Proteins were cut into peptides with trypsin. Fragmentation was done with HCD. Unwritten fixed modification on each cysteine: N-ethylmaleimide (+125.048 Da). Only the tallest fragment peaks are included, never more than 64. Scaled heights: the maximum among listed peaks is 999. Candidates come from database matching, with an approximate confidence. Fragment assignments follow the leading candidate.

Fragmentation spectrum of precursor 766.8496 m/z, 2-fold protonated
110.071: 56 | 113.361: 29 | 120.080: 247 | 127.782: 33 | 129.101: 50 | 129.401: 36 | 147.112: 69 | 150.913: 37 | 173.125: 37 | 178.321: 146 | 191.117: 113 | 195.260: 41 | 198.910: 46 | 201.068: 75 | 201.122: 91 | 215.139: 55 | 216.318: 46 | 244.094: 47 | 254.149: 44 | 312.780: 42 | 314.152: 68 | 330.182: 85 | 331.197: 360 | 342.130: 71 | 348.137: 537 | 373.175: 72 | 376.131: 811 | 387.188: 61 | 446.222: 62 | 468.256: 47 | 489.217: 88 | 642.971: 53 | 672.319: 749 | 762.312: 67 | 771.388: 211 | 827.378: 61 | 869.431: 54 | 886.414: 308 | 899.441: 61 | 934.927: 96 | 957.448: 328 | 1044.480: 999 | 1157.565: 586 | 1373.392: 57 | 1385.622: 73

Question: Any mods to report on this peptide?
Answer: Negative.

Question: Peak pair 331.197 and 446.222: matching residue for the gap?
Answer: Observed difference: 115.025. Matching residue: aspartate (D). Residue mass: 115.027.

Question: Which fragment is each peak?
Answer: 147.112 is y1 | 331.197 is y3 | 446.222 is y4 | 672.319 is y6 | 771.388 is y7 | 886.414 is y8 | 957.448 is y9 | 1044.480 is y10 | 1157.565 is y11 | 1385.622 is y12 | 376.131 is b2 | 489.217 is b3 | 762.312 is b6 | 129.101 is y1-H2O | 348.137 is a2 | 201.122 is internal-IS | 342.130 is internal-PED | 387.188 is internal-ISAD | 120.080 is imm(F)

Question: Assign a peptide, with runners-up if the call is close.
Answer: FCISADVPEDPSK
Estimated confidence: 99%

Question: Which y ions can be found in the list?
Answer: y1, y3, y4, y6, y7, y8, y9, y10, y11 and y12.

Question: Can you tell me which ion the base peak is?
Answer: That peak, m/z 1044.480, is y10: the last 10 residues (SADVPEDPSK), charge 1+.

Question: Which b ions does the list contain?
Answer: b2, b3 and b6.